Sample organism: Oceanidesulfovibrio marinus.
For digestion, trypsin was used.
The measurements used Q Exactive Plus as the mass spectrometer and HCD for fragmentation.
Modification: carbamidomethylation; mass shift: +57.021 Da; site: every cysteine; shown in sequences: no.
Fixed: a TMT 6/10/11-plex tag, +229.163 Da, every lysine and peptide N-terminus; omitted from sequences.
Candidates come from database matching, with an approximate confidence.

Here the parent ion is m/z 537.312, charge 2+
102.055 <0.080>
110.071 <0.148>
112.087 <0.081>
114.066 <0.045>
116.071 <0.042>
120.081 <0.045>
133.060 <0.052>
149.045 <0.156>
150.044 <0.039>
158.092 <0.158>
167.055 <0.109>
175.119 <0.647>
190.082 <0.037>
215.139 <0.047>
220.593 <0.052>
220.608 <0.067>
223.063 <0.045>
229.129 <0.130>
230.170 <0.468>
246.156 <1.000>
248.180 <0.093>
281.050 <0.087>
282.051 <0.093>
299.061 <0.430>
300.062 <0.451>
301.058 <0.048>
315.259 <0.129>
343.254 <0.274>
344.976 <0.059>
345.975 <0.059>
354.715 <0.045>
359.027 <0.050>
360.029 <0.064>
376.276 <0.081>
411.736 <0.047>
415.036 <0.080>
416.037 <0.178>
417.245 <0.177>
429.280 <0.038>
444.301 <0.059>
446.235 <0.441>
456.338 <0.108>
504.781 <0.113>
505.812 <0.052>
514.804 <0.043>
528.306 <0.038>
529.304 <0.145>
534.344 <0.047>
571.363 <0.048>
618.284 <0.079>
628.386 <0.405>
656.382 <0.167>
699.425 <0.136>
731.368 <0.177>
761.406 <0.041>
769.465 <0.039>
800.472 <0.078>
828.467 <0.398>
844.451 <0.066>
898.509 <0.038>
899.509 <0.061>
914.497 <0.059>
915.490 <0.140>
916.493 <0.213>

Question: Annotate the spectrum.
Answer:
y1+ +R: 175.119
y2+ +A: 246.156
y4+ +AE: 446.235
y6+ +GD: 618.284
y7+ +L: 731.368
b1+ +L: 343.254
b2+ +L: 456.338
b4+ +GD: 628.386
b5+ +A: 699.425
b6+ +E: 828.467
b7+ +A: 899.509
y1-NH3+: 158.092
y2-NH3+: 229.129
a1+: 315.259
a6+: 800.472
prec-H2O++: 528.306
E immonium: 102.055
R-NH3 immonium: 112.087
intact tag: 230.170

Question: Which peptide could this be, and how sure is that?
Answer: LLGDAEAR
Reliability: near certain

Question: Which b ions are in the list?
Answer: b1, b2, b4, b5, b6 and b7.

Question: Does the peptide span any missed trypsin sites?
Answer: Zero.

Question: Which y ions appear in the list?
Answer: y1, y2, y4, y6 and y7.

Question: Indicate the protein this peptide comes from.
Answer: Riboflavin biosynthesis protein RibD (ribD, A0ABX6NDG7), residues 356 to 363; the same sequence is also encoded elsewhere (other genes: 1).